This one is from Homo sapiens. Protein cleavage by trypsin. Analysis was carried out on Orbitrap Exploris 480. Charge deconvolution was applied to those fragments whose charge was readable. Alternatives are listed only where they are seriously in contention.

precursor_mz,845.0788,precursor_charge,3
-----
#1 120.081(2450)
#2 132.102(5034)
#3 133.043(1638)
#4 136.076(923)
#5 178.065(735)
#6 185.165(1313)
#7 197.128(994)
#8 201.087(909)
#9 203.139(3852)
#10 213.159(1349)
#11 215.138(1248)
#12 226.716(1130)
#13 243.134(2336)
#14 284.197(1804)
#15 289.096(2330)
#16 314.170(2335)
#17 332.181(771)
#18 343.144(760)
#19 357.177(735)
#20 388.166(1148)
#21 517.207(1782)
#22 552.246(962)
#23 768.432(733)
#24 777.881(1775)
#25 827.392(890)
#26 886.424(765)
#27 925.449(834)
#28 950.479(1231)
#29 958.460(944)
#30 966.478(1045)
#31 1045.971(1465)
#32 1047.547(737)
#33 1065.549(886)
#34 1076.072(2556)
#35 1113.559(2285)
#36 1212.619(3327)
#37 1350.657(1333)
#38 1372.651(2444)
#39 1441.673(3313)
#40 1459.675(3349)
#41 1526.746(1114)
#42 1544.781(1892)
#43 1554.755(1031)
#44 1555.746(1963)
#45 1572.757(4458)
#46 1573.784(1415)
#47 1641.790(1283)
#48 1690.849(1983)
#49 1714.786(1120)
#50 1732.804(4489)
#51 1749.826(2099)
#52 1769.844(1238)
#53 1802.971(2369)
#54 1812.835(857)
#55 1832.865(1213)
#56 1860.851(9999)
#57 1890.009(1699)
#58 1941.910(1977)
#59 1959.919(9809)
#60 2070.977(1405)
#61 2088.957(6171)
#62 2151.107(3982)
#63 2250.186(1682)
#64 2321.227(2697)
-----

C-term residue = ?
It is leucine or isoleucine (L/I).

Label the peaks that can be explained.
1860.85 → b17
1959.92 → b18
2088.96 → b19
132.10 → y1
1732.80 → b16
1572.76 → b15
203.14 → y2
1459.68 → b14
1212.62 → b12
1441.67 → b14-H2O
120.08 → Imm-F
1372.65 → b13
243.13 → internal EI
314.17 → y3-H2O
289.10 → internal C(cam)Q
1113.56 → b11
1941.91 → b18-H2O
1555.75 → b15-NH3
517.21 → internal C(cam)QVE
777.88 → b15-H2O++
133.04 → Imm-C(cam)
2070.98 → b19-H2O
215.14 → internal EI-CO
950.48 → b10
1832.87 → a17
388.17 → internal C(cam)QV
1714.79 → b16-H2O
1554.76 → b15-H2O
136.08 → Imm-Y
201.09 → internal EA
332.18 → y3
357.18 → internal QVE

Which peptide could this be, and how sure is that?
FGGGPAVNHLYVC(cam)SIC(cam)QVEIEAL
Reliability: very high